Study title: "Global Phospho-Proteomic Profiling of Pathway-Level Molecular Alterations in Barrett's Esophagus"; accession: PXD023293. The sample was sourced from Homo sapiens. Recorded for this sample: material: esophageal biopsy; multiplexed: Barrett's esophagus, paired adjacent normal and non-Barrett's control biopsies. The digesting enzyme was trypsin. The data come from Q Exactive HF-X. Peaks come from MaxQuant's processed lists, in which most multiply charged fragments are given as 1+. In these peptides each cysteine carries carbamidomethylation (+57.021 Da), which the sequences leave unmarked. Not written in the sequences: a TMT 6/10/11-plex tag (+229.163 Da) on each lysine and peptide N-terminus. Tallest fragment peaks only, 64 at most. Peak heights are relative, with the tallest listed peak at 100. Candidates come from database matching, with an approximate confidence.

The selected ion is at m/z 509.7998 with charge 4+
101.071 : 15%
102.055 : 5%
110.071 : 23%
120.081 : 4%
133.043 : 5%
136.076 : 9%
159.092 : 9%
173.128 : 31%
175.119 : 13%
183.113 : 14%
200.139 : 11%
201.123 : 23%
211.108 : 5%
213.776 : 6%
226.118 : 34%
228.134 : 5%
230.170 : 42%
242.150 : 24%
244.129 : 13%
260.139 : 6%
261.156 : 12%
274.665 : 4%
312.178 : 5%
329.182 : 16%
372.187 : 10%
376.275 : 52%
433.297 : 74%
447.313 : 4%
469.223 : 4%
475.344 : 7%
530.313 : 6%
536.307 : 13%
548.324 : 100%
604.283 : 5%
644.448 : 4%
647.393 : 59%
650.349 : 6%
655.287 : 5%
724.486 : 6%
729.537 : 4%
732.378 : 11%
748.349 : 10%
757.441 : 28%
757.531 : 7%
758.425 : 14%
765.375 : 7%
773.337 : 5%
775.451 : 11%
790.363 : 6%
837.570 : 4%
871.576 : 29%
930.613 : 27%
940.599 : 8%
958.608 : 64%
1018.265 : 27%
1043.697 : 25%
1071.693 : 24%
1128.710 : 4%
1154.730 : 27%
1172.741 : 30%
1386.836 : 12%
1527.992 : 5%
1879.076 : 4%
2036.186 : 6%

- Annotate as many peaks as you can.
  - 958.61: b5
- 376.28: y1
- 230.17: tag ion
- 1172.74: b7
- 871.58: b4
- 930.61: a5
- 1154.73: b7-H2O
- 1043.70: a6
- 1071.69: b6
- 536.31: y2
- 1386.84: b9
- 748.35: y4-NH3
- 940.60: b5-H2O
- 765.38: y4
- 757.53: b3
- 650.35: y3
- 2036.19: p
- 133.04: imm(C(cam))
- 644.45: b2
- 729.54: a3

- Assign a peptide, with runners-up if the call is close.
  GKINSITVDNCK
P(correct): 99%
Competing matches: none close

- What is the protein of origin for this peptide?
  Adenylyl cyclase-associated protein 1 (CAP1, Q01518), residues 365 to 376.

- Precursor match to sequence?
  -0.2 ppm, based on a calculated m/z of 509.7999.